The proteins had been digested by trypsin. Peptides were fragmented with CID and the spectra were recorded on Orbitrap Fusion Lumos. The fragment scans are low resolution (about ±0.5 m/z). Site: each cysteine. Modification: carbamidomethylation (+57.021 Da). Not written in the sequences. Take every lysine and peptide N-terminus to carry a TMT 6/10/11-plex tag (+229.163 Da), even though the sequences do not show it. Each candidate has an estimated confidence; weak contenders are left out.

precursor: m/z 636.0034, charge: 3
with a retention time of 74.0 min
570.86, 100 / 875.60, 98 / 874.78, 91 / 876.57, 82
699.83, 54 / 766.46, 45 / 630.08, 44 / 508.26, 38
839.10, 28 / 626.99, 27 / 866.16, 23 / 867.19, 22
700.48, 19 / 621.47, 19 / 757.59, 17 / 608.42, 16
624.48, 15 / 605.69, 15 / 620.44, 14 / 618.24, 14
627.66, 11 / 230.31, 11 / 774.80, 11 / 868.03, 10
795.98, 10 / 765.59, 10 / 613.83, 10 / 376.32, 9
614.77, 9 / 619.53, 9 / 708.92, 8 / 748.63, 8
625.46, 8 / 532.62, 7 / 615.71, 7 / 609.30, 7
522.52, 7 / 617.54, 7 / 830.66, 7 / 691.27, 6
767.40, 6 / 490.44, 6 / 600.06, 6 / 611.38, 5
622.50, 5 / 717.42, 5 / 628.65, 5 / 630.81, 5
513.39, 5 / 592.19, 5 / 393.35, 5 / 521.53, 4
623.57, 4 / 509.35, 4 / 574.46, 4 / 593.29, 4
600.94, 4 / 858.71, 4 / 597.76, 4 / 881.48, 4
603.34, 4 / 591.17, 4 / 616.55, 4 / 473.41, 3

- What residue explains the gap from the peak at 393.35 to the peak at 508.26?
  The separation is 114.91, consistent with aspartate (D) at residue mass 115.03.

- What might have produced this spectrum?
  YDCKDEFNK - 99%

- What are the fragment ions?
    376.32 y1
  393.35 b1
  508.26 b2
  509.35 b2 isotope
  513.39 b4^2
  570.86 b5^2
  630.08 precursor-18^3
  699.83 y7^2
  708.92 b7^2
  757.59 y8^2
  766.46 y4
  767.40 y4 isotope
  881.48 y5

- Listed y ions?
  y1, y4, y5, y7 and y8.

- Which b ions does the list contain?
  b1, b2, b4, b5 and b7.